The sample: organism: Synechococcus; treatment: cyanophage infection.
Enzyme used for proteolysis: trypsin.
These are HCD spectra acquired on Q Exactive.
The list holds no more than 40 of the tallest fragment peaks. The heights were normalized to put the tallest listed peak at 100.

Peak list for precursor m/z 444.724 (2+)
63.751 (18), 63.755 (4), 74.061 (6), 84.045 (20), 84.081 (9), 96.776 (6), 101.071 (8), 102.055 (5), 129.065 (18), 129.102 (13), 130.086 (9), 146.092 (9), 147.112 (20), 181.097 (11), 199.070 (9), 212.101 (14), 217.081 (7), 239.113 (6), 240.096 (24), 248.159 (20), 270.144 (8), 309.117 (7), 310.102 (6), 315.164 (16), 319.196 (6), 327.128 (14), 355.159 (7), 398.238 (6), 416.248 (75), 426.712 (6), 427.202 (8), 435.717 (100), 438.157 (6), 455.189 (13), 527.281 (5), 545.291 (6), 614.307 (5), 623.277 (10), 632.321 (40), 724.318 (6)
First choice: QQSEPATK (99%)
Modified residues: none | Share of listed intensity explained: 77% | Bonds covered: 6 of 7 | Termini: one end was not made by the enzyme
Fragment matches:
74.061,imm. T
84.045,imm. E-H2O
84.081,imm. K-NH3
101.071,a1
102.055,imm. E
129.102,y1-H2O
130.086,y1-NH3
147.112,y1
199.070,internal SE-H2O
217.081,internal SE
239.113,b2-H2O
240.096,b2-NH3
248.159,y2
270.144,internal PAT
319.196,y3
327.128,b3-NH3
398.238,y4-H2O
416.248,y4
435.717,precursor-H2O^2+
455.189,b4-H2O
527.281,y5-H2O
545.291,y5
614.307,y6-H2O
623.277,b6-H2O
632.321,y6
724.318,b7-H2O